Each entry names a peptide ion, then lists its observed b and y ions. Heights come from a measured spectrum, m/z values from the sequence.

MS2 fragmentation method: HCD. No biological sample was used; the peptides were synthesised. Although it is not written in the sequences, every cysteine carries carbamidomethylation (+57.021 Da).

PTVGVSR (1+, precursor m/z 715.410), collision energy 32
<peaks>
175.119	100.0 = y1
355.198	59.0 = b4
454.266	42.0 = b5
199.108	19.0 = b2
541.298	18.0 = b6
262.151	13.0 = y2
</peaks>

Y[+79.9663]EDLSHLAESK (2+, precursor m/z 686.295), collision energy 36
<peaks>
234.145	100.0 = y2
373.080	80.0 = b2
147.113	72.0 = y1
771.400	52.0 = y7
434.225	48.0 = y4
547.309	38.0 = y5
488.106	32.0 = b3
684.367	32.0 = y6
999.511	32.0 = y9
938.366	21.0 = b7
1009.403	19.0 = b8
825.281	18.0 = b6
884.484	14.0 = y8
1138.445	14.0 = b9
363.187	13.0 = y3
442.745	12.0 = y8 2+
342.687	6.0 = y6 2+
500.259	6.0 = y9 2+
386.203	5.0 = y7 2+
564.780	4.0 = y10 2+
</peaks>

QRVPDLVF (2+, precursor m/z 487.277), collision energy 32
<peaks>
709.399	100.0 = b6
596.315	74.0 = b5
166.086	56.0 = y1
808.468	24.0 = b7
355.203	9.0 = b6 2+
265.155	7.0 = y2
298.661	5.0 = b5 2+
384.235	5.0 = b3
285.167	2.0 = b2
</peaks>

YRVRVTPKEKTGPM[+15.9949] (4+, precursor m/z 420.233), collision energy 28
<peaks>
388.232	100.0 = b6 2+
504.960	100.0 = b13 3+
472.609	80.0 = b12 3+
500.806	73.3 = b8 2+
166.053	40.0 = y1
419.919	40.0 = b10 3+
377.221	33.3 = b9 3+
505.621	26.7 = y13 3+
678.313	26.7 = y6
263.106	20.0 = y2
334.207	20.0 = b8 3+
549.270	20.0 = y5
320.127	13.3 = y3
421.175	13.3 = y4
453.602	6.7 = b11 3+
565.327	6.7 = b9 2+
</peaks>

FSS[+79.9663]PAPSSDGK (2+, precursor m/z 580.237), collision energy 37
<peaks>
590.278	100.0 = y6
204.134	21.0 = y2
758.368	19.0 = y8
661.315	15.0 = y7
493.225	10.0 = y5
295.643	8.0 = y6 2+
406.193	8.0 = y4
235.108	5.0 = b2
319.161	4.0 = y3
379.688	4.0 = y8 2+
147.113	3.0 = y1
402.106	3.0 = b3
463.187	1.0 = y9 2+
</peaks>

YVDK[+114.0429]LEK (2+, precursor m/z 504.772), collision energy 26
<peaks>
746.404	100.0 = y5
845.473	22.0 = y6
263.139	19.0 = b2
147.113	9.0 = y1
631.377	7.0 = y4
862.430	6.0 = b6
276.155	5.0 = y2
389.239	4.0 = y3
733.388	4.0 = b5
378.166	3.0 = b3
423.240	2.0 = y6 2+
620.304	2.0 = b4
</peaks>

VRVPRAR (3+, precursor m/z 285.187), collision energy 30
<peaks>
299.693	100.0 = y5 2+
256.177	93.2 = b2
246.156	67.8 = y2
175.119	64.4 = y1
355.245	57.6 = b3
250.159	49.1 = y4 2+
499.310	25.4 = y4
304.703	20.3 = b5 2+
</peaks>

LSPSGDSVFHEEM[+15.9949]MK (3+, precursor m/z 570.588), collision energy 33
<peaks>
706.795	100.0 = y12 2+
755.321	54.1 = y13 2+
201.123	44.6 = b2
663.279	40.5 = y11 2+
967.401	28.4 = y7
820.333	27.0 = y6
683.274	23.0 = y5
577.254	18.9 = y9 2+
147.113	16.2 = y1
410.670	16.2 = y6 2+
484.204	13.5 = y7 2+
554.231	10.8 = y4
278.153	9.5 = y2
798.837	8.1 = y14 2+
425.189	6.8 = y3
634.768	5.4 = y10 2+
644.289	4.1 = b7
1153.502	4.1 = y9
533.738	2.7 = y8 2+
1066.470	2.7 = y8
1325.550	2.7 = y11
1412.582	2.7 = y12
298.176	1.4 = b3
643.288	1.4 = b12 2+
</peaks>

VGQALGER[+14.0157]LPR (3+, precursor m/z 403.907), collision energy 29
<peaks>
555.823	100.0 = y10 2+
463.283	26.0 = y8 2+
527.312	22.0 = y9 2+
427.764	10.0 = y7 2+
371.222	8.0 = y6 2+
157.097	5.0 = b2
278.190	5.0 = y4 2+
175.119	3.0 = y1
272.172	3.0 = y2
518.301	3.0 = b10 2+
385.256	2.0 = y3
285.156	1.0 = b3
</peaks>

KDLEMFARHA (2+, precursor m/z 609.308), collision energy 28
<peaks>
1089.515	100.0 = y9
601.320	99.0 = y5
974.488	94.0 = y8
732.361	93.0 = y6
861.404	73.0 = y7
564.785	69.0 = b9 2+
244.129	45.0 = b2
545.261	41.0 = y9 2+
454.252	35.0 = y4
487.747	29.0 = y8 2+
227.114	28.0 = y2
357.213	26.0 = b3
383.215	21.0 = y3
991.503	20.0 = b8
486.256	19.0 = b4
617.296	15.0 = b5
496.255	10.0 = b8 2+
764.365	7.0 = b6
431.205	4.0 = y7 2+
835.402	4.0 = b7
366.684	3.0 = y6 2+
</peaks>

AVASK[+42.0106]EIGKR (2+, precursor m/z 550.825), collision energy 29
<peaks>
465.772	100.0 = y8 2+
930.537	73.0 = y8
171.113	37.0 = b2
859.500	36.0 = y7
430.253	28.0 = y7 2+
602.362	21.0 = y5
515.306	16.0 = y9 2+
360.235	15.0 = y3
772.468	14.0 = y6
473.319	12.0 = y4
175.119	10.0 = y1
242.150	10.0 = b3
386.737	6.0 = y6 2+
329.182	4.0 = b4
628.330	4.0 = b6
303.214	2.0 = y2
741.414	2.0 = b7
499.287	1.0 = b5
</peaks>

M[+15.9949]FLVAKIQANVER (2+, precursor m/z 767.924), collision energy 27
<peaks>
1028.585	100.0 = y9
408.195	80.0 = b3
829.453	68.0 = y7
957.548	64.0 = y8
1127.653	56.0 = y10
295.111	48.0 = b2
716.369	40.0 = y6
507.264	28.0 = b4
175.119	20.0 = y1
578.301	20.0 = b5
620.872	20.0 = y11 2+
479.277	16.0 = y8 2+
588.310	16.0 = y5
1240.737	16.0 = y11
304.162	8.0 = y2
514.796	8.0 = y9 2+
517.273	8.0 = y4
564.330	8.0 = y10 2+
694.406	8.0 = y12 2+
819.480	8.0 = b7
947.538	8.0 = b8
1360.729	8.0 = b12
</peaks>

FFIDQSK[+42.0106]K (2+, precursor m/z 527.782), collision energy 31
<peaks>
760.420	100.0 = y6
647.336	68.0 = y5
295.144	46.0 = b2
907.488	20.0 = y7
404.250	19.0 = y3
532.309	19.0 = y4
317.218	15.0 = y2
147.113	7.0 = y1
380.714	4.0 = y6 2+
454.248	3.0 = y7 2+
</peaks>

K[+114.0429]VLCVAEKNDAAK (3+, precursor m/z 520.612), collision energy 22
<peaks>
609.811	100.0 = y11 2+
636.324	27.0 = b10 2+
707.361	18.0 = b12 2+
342.214	16.0 = b2
289.187	15.0 = y3
553.269	15.0 = y10 2+
659.345	13.0 = y12 2+
615.328	9.0 = b4
775.394	9.0 = y7
147.113	8.0 = y1
714.397	7.0 = b5
455.298	6.0 = b3
646.352	6.0 = y6
323.680	5.0 = y6 2+
846.432	5.0 = y8
423.719	4.0 = y8 2+
518.257	4.0 = y5
785.434	4.0 = b6
914.476	4.0 = b7
218.150	3.0 = y2
</peaks>